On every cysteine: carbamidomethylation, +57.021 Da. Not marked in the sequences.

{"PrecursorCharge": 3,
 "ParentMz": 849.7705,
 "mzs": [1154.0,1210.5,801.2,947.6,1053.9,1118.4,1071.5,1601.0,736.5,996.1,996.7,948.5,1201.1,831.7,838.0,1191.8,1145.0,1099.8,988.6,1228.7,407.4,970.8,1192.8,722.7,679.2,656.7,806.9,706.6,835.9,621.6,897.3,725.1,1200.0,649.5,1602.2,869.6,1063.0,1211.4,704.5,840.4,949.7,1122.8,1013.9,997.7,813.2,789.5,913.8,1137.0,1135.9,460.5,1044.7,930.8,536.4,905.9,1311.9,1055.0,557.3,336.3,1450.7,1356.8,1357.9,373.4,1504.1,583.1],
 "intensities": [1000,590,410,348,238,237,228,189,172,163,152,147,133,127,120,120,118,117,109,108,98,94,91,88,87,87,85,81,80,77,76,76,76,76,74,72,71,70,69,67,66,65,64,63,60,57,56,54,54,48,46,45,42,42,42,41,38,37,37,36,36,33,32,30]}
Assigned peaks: 407.4: y3, 621.6: y5, 679.2: y11^2, 704.5: y6-H2O, 722.7: y6, 725.1: b12^2, 789.5: b13^2, 801.2: y13^2, 869.6: y7, 913.8: b15^2, 947.6: b8, 948.5: b8 isotope, 970.8: y8, 996.1: y16^2, 1013.9: b17^2, 1044.7: b9, 1053.9: y17^2, 1071.5: b18^2, 1099.8: y9, 1118.4: y18^2, 1145.0: b19^2 or y19-H2O^2, 1154.0: y19^2, 1191.8: b10, 1192.8: b10 isotope, 1201.1: b20^2 or y20-H2O^2, 1210.5: y20^2, 1228.7: y10, 1356.8: y11, 1357.9: y11 isotope, 1601.0: y13, 1602.2: y13 isotope
What it could be:
1) KIAEDYNIPFKEETFTVDFLK - firm
PTMs: none; Formula: C120H179N25O36; Calculated monoisotopic mass: 2546.2945 Da; Precursor mass error: -1.9 ppm; Protein's organism: Staphylococcus aureus; Precursor neutral mass: 2546.290 Da

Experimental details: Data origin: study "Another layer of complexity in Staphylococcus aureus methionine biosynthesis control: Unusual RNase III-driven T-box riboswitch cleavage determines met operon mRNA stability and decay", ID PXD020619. Species of origin: Staphylococcus aureus subsp. aureus str. Newman. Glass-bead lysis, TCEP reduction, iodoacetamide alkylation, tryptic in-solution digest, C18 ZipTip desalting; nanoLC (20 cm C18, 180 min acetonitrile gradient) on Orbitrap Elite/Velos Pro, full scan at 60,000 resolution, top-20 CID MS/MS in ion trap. Sample conditions: strain: Newman; material: cells; medium: chemically defined medium without methionine; treatment: methionine addition after methionine deprivation; dose: 10 mM methionine. The proteins had been digested by trypsin. Fragment m/z values are accurate only to about 0.5.